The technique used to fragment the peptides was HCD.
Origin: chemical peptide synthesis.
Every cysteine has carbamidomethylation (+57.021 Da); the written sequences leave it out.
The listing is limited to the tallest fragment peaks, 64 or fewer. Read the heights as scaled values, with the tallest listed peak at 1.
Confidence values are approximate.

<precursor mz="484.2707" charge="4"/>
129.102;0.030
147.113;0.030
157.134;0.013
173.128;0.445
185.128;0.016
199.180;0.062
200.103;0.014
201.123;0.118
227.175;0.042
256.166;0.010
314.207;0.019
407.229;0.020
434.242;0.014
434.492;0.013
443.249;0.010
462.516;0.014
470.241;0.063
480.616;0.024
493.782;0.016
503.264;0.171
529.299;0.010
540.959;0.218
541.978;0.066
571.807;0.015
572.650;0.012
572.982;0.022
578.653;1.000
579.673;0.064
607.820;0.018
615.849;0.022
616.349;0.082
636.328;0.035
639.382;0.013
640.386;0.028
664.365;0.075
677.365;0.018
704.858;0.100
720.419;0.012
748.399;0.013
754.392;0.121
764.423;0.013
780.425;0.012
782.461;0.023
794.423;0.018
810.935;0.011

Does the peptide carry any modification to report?
Negative.

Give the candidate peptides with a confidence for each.
SLLIVHERTHAGVNPYK (secure, 99%)

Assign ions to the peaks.
| m/z | ion |
|---|---|
| 578.653 | y15+++ |
| 173.128 | a2 |
| 540.959 | y14+++ |
| 503.264 | y13+++ |
| 754.392 | y13++ |
| 201.123 | b2 |
| 704.858 | y12++ |
| 616.349 | y16+++ |
| 470.241 | y12+++ |
| 199.180 | LL-CO internal |
| 227.175 | LL internal |
| 636.328 | y11++ |
| 129.102 | y1-H2O |
| 147.113 | y1 |
| 407.229 | y3 |
| 314.207 | b3 |
| 677.365 | y6 |
| 571.807 | y10++ |
| 462.516 | y16++++ |
| 434.242 | y15++++ |
| 434.492 | y15++++ isotope |
| 748.399 | y7 |
| 764.423 | b14++ |
| 810.935 | y14++ |